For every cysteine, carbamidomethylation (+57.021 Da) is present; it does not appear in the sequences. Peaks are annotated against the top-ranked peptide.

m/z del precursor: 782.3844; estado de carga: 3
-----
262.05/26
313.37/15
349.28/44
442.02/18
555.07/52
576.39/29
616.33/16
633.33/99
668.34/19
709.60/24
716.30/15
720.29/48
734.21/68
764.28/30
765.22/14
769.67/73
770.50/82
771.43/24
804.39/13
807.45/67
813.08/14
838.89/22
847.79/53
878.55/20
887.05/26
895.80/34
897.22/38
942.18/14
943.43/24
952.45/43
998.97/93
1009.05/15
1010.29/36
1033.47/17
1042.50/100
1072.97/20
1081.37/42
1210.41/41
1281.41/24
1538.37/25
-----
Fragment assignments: 262.05 y2; 442.02 b4; 555.07 b5; 576.39 y5; 668.34 y14^2+; 716.30 y15-17^2+ or y15-18^2+; 720.29 y7; 734.21 b14^2+; 769.67 b15^2+; 804.39 b16-18^2+; 807.45 y8; 813.08 b16^2+; 838.89 y17^2+; 847.79 b17-18^2+; 887.05 y18-18^2+ or y18-17^2+; 895.80 y18^2+; 897.22 b8; 942.18 b19^2+; 943.43 y19-18^2+; 952.45 y19^2+; 998.97 b20^2+; 1009.05 y20^2+; 1010.29 b9; 1033.47 b21-18^2+; 1042.50 b21^2+; 1072.97 y21^2+; 1081.37 b10; 1210.41 b11; 1281.41 b12; 1538.37 b15
ID: AEQLINEVLAEADAASSGNLSSR
ID confidence: 99%
Other possibilities: n/a
Modifications: none | Monoisotopic mass: 2344.1506 Da | Share of listed intensity explained: 75% | Bond coverage: 17 of 22 | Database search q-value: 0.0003 | Protein: K Homology domain-containing protein (OsJ_05944, B9F4C9) | Protein positions: 180-202 | Measured neutral mass: 2344.131 Da | Order not shown by the fragments: A1-E2, E7-V8, D13-A14, S17-G18, S22-R23

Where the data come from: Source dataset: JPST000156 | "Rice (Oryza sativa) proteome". The sample comes from Oryza sativa. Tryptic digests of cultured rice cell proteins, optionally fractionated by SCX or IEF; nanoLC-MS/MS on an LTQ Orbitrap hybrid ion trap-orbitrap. Conditions of this sample: material: undifferentiated cultured cells; extract: tryptic digest; fraction: IEF fraction 1. Peptides were generated by digestion with trypsin. Tandem mass spectra were obtained on LTQ Orbitrap. The fragment scans are low resolution (about ±0.5 m/z).